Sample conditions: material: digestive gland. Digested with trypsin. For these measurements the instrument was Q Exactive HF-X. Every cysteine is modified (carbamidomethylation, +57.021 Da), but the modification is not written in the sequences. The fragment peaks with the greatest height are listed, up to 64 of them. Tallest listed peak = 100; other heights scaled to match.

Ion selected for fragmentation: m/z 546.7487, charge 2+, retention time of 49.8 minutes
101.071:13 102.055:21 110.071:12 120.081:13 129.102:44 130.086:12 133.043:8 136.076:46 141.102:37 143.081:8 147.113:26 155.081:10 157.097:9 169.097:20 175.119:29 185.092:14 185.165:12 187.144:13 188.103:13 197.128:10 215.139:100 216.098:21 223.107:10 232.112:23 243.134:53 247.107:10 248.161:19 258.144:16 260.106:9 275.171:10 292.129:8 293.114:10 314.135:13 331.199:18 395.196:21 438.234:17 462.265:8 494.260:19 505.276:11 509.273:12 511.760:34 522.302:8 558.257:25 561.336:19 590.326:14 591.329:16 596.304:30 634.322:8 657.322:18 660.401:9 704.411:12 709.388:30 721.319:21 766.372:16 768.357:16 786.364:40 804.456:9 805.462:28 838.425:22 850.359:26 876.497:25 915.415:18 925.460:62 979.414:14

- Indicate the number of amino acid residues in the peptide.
  The peptide has 8 residues.

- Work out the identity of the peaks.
  y_1+ = 147.113; y_2+ = 248.161; y_3+ = 395.196; y_4+ = 558.257; y_5+ = 721.319; y_6+ = 850.359; y_7+ = 979.414; b_2+ = 243.134; y_1-H2O+ = 129.102; y_1-NH3+ = 130.086; y_3-CH4SO+ = 331.199; y_4-CH4SO+ = 494.260; y_5-CH4SO+ = 657.322; y_6-CH4SO+ = 786.364; y_7-CH4SO+ = 915.415; a_2+ = 215.139; E immonium = 102.055; Y immonium = 136.076

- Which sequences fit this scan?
  LEEYYM(ox)TK
Assignment confidence: high
Further peaks fit a co-eluting peptide: APSELSAYQK (2+, m/z 547.28): b_2+ = 169.097; y_2+ = 275.171; y_3+ = 438.234; y_4+ = 509.273; y_5+ = 596.304; y_6+ = 709.388; y_7+ = 838.425; y_8+ = 925.460